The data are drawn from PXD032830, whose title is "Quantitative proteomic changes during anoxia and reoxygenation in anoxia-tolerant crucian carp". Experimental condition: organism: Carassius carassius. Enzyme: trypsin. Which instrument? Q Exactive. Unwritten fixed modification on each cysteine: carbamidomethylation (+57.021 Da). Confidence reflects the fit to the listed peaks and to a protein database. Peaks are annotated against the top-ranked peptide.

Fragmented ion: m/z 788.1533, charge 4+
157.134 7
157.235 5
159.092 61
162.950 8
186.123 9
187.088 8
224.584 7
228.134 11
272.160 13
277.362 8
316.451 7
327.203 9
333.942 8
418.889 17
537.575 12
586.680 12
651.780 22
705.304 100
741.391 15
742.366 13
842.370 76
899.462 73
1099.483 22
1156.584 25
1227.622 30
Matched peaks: y7 at 705.304, y8 at 842.370, y10 at 1099.483, y14^2 at 742.366, b7 at 741.391, b9 at 899.462, b11 at 1156.584, b12 at 1227.622, internal-LN at 228.134, internal-ITG at 272.160, internal-LNV at 327.203, imm. W at 159.092
Best match: LGLERGDSAWAALNVITGLLEQHGQGGACR, 90%
Modifications: only the fixed ones
Formula: C134H217N43O43S
Bonds covered: 8 of 29
Residues whose order the peaks leave open: L1-D7, S8-A9, W10-A11, L13-I16, T17-L20, E21-Q22, G24-R30